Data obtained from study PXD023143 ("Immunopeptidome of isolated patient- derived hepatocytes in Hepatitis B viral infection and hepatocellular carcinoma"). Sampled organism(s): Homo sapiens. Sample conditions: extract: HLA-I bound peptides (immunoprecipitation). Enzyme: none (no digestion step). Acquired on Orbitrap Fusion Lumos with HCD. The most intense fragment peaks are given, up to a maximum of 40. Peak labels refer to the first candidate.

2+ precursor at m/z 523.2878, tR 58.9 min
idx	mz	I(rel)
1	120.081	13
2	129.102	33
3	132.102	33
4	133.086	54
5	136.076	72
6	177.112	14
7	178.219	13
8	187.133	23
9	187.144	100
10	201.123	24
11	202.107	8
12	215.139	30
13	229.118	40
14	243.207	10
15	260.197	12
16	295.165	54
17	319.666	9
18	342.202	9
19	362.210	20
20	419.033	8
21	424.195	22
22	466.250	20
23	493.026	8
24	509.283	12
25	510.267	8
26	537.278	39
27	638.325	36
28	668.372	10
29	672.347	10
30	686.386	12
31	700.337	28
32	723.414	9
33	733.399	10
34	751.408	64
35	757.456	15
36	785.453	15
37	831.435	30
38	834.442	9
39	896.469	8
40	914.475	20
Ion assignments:
- y1 +I, 132.10
- y2 +Y, 295.17
- y7, 831.44
- b2 +TL, 215.14
- b5 +ASH, 510.27
- b6 +Q, 638.33
- b6++, 319.67
- b7 +L, 751.41
- b8 +Y, 914.48
- b7-H2O, 733.40
- b8-H2O, 896.47
- a2, 187.14
- a7, 723.41
- int. ASHQ, 424.20
- immonium Y, 136.08
Top hit: TLASHQLYI, firm, 99%
PTMs: none; Chemical formula: C48H76N12O14; Calculated mass: 1044.5604 Da; Mass error: +0.6 ppm; Cleavages seen: 5 of 8; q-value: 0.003; Species: Homo sapiens; Observed mass: 1044.561 Da; Order not shown by the fragments: T1-L2, A3-H5